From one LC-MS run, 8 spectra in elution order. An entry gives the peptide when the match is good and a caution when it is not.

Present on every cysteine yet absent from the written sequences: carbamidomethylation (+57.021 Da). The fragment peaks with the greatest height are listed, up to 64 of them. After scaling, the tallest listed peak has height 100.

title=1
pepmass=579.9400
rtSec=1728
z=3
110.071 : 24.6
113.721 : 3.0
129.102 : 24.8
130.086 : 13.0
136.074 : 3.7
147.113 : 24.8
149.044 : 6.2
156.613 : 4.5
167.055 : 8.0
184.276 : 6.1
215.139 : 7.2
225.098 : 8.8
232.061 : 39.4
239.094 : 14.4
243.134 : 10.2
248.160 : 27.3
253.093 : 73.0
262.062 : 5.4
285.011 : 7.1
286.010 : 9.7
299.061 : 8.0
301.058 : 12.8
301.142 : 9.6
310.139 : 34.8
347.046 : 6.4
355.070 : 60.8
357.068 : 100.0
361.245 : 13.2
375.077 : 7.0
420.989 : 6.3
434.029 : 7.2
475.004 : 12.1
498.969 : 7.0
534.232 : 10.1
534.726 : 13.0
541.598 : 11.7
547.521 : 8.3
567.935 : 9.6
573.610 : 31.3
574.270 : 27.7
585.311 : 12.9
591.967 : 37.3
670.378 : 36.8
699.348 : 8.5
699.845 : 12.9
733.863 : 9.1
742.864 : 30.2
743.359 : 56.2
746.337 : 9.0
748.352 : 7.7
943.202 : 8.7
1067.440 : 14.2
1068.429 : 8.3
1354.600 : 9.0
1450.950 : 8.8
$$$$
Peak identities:
imm H	110.071
y1-H2O	129.102
y1-NH3	130.086
y1	147.113
a2	225.098
y2	248.160
b2	253.093
int. PPD	310.139
y3	361.245
b9^2	534.726
y14^3	541.598
p-NH3^3	574.270
y10^2	585.311
y6	670.378
y12^2	699.845
y13^2	743.359
b9	1068.429
Sequence: DHSNN[Deamidated]DREVPPDLTK
Estimated confidence: 0.80
Other contenders: DHSN[Deamidated]NDREVPPDLTK 0.20
The doubt is over which residue is modified.

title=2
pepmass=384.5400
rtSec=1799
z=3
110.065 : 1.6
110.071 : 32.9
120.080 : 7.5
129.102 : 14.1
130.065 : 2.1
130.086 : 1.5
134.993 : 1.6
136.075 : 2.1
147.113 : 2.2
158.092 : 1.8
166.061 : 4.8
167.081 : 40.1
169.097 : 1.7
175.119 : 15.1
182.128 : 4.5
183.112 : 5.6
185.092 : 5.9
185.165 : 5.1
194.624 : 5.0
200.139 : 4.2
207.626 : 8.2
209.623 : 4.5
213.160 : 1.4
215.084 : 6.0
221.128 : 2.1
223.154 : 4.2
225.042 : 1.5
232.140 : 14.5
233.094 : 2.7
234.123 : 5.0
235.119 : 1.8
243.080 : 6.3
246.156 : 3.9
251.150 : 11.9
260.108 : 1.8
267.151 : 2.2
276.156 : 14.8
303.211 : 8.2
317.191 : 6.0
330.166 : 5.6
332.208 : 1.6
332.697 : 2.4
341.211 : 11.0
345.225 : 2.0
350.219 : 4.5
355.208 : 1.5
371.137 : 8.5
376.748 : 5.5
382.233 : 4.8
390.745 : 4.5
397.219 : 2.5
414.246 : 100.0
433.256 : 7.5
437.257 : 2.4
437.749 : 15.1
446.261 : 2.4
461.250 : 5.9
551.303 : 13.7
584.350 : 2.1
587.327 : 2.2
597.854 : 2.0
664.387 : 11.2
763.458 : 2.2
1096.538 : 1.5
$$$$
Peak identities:
imm H	110.071
y1-NH3	158.092
int. PA	169.097
y1	175.119
int. VL-CO	185.165
y4^2	207.626
int. VL	213.160
int. LH-CO	223.154
int. HP	235.119
b2-NH3	243.080
y2	246.156
int. LH	251.150
b2	260.108
y5^2	276.156
y3	317.191
y6^2	332.697
int. VLH	350.219
b3-NH3	371.137
y7^2	382.233
y4-NH3	397.219
y4	414.246
y8-NH3^2	437.749
y8^2	446.261
y5	551.303
y6	664.387
y7	763.458
Sequence: QMQVLHPAAR selected as M+1
Estimated confidence: 0.55
Other contenders: Q[Deamidated]MQVLHPAAR 0.30

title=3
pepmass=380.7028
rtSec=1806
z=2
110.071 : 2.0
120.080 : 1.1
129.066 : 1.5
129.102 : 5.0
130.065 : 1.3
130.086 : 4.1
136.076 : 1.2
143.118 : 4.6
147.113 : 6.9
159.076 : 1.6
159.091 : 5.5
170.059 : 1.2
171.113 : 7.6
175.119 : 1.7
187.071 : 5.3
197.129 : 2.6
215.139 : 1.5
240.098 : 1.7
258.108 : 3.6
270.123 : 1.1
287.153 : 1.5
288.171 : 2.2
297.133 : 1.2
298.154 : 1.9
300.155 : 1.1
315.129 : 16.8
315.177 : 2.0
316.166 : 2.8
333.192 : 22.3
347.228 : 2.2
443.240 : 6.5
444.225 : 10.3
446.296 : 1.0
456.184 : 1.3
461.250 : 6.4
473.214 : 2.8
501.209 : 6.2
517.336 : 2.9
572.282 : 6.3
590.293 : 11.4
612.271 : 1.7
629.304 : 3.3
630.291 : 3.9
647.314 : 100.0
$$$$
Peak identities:
y1-H2O	129.102
y1-NH3	130.086
a2	143.118
y1	147.113
int. GE-CO	159.076
imm W	159.091
b2	171.113
int. GE	187.071
int. EQ-H2O	240.098
int. EQ	258.108
b3	300.155
int. GEQ	315.129
y2-NH3	316.166
y2	333.192
y3-H2O	443.240
y3-NH3	444.225
y3	461.250
int. GEQW	501.209
y4-H2O	572.282
y4	590.293
y5-H2O	629.304
y5-NH3	630.291
y5	647.314
Sequence: LGEQWK
Estimated confidence: 0.99

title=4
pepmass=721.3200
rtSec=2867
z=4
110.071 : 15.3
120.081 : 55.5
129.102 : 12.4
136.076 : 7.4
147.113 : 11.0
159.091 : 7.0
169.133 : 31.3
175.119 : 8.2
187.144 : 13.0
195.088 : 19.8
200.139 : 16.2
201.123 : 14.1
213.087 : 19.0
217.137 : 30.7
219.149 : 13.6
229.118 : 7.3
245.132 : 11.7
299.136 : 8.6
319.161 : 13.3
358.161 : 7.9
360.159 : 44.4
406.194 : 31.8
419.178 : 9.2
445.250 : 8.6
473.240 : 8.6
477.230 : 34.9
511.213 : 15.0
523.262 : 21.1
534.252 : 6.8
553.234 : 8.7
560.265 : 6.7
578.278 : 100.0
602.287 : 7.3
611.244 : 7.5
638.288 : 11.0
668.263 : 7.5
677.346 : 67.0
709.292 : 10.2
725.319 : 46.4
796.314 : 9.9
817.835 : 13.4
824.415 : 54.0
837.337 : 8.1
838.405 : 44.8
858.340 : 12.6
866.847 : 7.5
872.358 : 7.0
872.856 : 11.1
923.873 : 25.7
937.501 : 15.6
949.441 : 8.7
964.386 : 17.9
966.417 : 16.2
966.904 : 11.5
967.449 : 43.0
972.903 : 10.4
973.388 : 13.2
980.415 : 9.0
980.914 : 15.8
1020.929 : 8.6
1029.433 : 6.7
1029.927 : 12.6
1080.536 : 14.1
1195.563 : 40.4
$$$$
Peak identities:
imm H	110.071
imm F	120.081
y1-H2O	129.102
y1	147.113
imm W	159.091
y4-NH3^2	195.088
int. VT	201.123
int. PD	213.087
int. DL	229.118
int. PSN	299.136
y3	319.161
y4	406.194
int. PDLF	473.240
y5	477.230
int. PSNPD	511.213
y6-H2O	560.265
y6	578.278
y7	677.346
b12-H2O^2	709.292
y8	824.415
y9	937.501
b17-H2O^2	964.386
b17^2	973.388
b18-H2O^2	1020.929
Sequence: [Carbamyl]-GHGDSVDQLCWHPSNPDLFVTASGDK
Estimated confidence: 0.90

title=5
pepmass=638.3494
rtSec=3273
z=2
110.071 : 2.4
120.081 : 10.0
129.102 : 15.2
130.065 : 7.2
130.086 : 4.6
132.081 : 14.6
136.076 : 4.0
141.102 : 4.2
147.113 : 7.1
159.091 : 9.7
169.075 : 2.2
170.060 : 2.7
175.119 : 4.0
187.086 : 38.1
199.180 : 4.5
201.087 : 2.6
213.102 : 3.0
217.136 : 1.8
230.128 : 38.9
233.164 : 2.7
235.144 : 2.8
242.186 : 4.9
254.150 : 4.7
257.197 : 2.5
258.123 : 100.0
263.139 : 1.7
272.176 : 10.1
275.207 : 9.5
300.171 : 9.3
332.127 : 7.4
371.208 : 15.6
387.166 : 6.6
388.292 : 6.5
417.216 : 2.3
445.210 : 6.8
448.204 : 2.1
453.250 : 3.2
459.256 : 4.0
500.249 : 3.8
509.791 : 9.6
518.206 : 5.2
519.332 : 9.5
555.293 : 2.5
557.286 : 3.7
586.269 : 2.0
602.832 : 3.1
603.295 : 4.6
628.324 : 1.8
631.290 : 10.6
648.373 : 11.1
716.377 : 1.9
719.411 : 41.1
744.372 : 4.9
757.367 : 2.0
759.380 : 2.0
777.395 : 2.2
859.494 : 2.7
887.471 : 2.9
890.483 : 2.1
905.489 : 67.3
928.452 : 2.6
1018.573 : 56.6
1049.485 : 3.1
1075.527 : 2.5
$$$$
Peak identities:
y1-H2O	129.102
y1-NH3	130.086
y1	147.113
imm W	159.091
int. AE	201.087
a2	230.128
int. LK	242.186
y2-H2O	257.197
b2	258.123
int. WL-CO	272.176
y2	275.207
int. WL	300.171
int. AEM	332.127
b3	371.208
int. WAE	387.166
y3	388.292
int. AEML	445.210
y7^2	453.250
int. LWAE	500.249
y8^2	509.791
int. WAEM	518.206
y4	519.332
b4	557.286
y9^2	602.832
b5	628.324
y5	648.373
y6	719.411
b6	757.367
y7-H2O	887.471
y7	905.489
y8	1018.573
Sequence: AWLWAEMLKK
Estimated confidence: 0.99

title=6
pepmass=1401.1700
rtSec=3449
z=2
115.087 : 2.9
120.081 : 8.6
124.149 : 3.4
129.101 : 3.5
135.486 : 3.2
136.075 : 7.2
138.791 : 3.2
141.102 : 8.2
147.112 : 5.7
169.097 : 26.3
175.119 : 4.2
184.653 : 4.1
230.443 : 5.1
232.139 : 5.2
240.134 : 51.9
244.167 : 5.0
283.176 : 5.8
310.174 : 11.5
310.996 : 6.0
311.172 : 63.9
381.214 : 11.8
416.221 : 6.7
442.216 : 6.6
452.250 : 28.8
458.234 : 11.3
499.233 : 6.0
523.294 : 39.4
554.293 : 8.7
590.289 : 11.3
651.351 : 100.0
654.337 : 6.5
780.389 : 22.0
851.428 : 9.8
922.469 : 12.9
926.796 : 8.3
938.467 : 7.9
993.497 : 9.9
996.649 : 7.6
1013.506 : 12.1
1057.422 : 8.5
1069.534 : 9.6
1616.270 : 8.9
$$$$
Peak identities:
imm F	120.081
y1-H2O	129.101
imm Y	136.075
y1	147.112
int. PAA	240.134
y2	310.174
y4	554.293
y5	651.351
y6	780.389
y7	851.428
y8	922.469
y9	993.497
y22-H2O^2	1069.534
Sequence: RCGTLGAQPDGEPAALAAAAAAEPPFYK selected as M+1
Estimated confidence: 0.35
Other contenders: RCGTLGAQ[Deamidated]PDGEPAALAAAAAAEPPFYK 0.35; R[Deamidated]CGTLGAQPDGEPAALAAAAAAEPPFYK 0.20

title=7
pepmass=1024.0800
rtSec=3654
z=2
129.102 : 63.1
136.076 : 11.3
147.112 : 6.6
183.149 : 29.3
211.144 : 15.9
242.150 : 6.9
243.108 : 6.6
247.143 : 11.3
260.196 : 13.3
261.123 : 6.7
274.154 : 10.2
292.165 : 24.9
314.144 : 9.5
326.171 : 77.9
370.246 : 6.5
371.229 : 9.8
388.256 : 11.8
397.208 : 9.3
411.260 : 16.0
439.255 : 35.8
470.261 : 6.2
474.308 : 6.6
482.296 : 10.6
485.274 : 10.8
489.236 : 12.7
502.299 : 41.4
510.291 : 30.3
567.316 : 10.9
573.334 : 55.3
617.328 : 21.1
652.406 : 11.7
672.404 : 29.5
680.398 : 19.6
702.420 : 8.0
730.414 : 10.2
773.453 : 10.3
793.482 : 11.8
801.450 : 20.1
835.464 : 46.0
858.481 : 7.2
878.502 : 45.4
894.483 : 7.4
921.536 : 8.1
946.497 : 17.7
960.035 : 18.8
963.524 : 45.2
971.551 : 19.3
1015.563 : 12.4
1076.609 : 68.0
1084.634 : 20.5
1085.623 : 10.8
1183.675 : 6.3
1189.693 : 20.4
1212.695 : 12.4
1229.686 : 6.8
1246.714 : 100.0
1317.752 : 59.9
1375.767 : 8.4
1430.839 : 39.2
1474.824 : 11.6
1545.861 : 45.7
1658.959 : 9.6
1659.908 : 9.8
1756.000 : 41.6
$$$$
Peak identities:
y1-H2O	129.102
imm Y	136.076
y1	147.112
int. PI-CO	183.149
int. PI	211.144
int. LQ	242.150
int. NQ	243.108
y2	260.196
int. YP	261.123
b2-H2O	274.154
b2	292.165
int. ANQ	314.144
int. PID	326.171
y3-H2O	370.246
y3-NH3	371.229
y3	388.256
int. PIDL	439.255
a4	474.308
b4-NH3	485.274
int. YPID	489.236
b4	502.299
int. PIDLA	510.291
int. PIDLAG	567.316
y5	573.334
b5	617.328
y6	672.404
a6	702.420
b6	730.414
a7	773.453
b7	801.450
y7	835.464
y16^2	878.502
b16^2	894.483
y8-NH3	946.497
y17^2	960.035
y8	963.524
b9	971.551
p-NH3^2	1015.563
y9	1076.609
b10	1084.634
y10	1189.693
b11	1212.695
y11-NH3	1229.686
y11	1246.714
y12	1317.752
b12	1375.767
y13	1430.839
b13	1474.824
b14	1545.861
y15	1658.959
b15	1659.908
y16	1756.000
Sequence: KYPIDLAGLLQYVANQLK
Estimated confidence: 0.99

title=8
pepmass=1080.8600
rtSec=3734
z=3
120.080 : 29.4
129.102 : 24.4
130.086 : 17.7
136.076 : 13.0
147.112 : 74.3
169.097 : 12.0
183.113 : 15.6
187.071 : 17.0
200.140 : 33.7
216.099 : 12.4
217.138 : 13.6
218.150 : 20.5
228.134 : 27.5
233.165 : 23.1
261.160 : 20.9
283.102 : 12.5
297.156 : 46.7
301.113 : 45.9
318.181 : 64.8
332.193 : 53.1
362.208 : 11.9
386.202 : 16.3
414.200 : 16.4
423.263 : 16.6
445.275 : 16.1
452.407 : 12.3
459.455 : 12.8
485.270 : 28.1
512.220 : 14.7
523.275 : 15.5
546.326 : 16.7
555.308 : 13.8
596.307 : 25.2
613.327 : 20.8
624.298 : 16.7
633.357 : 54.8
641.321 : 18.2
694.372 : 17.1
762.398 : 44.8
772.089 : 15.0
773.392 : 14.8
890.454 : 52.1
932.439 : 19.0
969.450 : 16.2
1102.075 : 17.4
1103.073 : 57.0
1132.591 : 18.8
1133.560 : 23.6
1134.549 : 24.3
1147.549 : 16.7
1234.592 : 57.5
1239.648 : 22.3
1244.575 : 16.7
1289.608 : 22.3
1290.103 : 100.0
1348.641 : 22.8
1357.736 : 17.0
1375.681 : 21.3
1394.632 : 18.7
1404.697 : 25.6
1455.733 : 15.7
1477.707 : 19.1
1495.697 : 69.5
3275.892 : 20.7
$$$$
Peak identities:
imm F	120.080
y1-H2O	129.102
y1-NH3	130.086
y1	147.112
y3	332.193
y4	445.275
b5	485.270
y5	546.326
b6-NH3	596.307
b6	613.327
y6	633.357
y7	762.398
y8	890.454
y11	1234.592
y12	1348.641
y13-H2O	1477.707
y13	1495.697
Sequence: SGLNLQSQFNLEN[Deamidated]VTVFNTNEQESTLGQK
Estimated confidence: 0.30
Other contenders: SGLNLQSQFN[Deamidated]LENVTVFNTNEQESTLGQK 0.30; SGLNLQSQ[Deamidated]FNLENVTVFNTNEQESTLGQK 0.20; SGLNLQSQFNLENVTVFNTNEQESTLGQK selected as M+1 0.05

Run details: The sample was taken from Homo sapiens. Proteins were subjected to digestion with trypsin. Which fragmentation method? HCD.